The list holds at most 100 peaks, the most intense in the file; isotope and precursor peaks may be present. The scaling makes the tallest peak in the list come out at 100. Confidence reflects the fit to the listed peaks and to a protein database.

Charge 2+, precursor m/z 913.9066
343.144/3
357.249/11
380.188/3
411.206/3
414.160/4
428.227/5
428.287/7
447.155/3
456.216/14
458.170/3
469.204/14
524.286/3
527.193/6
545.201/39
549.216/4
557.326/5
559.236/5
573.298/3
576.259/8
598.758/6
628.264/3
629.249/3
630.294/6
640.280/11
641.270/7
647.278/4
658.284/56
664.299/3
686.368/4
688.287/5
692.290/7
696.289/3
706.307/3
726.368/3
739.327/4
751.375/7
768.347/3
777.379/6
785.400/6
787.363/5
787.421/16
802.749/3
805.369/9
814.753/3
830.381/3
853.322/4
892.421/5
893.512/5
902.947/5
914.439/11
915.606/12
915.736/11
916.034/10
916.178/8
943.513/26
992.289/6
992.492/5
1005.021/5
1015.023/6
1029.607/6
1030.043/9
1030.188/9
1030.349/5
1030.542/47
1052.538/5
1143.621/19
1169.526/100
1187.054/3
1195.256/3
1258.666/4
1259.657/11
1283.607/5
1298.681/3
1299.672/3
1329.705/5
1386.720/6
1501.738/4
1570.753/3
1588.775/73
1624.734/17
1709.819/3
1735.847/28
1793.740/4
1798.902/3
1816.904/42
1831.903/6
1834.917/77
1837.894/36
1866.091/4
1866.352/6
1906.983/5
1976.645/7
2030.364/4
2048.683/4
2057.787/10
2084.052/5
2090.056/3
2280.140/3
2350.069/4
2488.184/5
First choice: SDPNMIPDGDFNSYVR
Assignment confidence: possible, 60%
Competing matches: none found
Neutral mass: 1825.799 Da
Ion assignments:
ion	m/z
internal-PNM	343.144
b_4	414.160
internal-DPNM	458.170
y_4	524.286
b_5-18	527.193
b_5	545.201
y_10-18^2	576.259
a_6	630.294
b_6-18	640.280
b_6-17	641.270
b_6	658.284
y_6	785.400
b_8-17	853.322
y_10	1169.526
y_14	1624.734

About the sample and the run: Source species: Homo sapiens. Proteolysis: trypsin. MS instrument: timsTOF Pro. Fragment m/z values are singly charged equivalents where a charge could be assigned, and as recorded otherwise.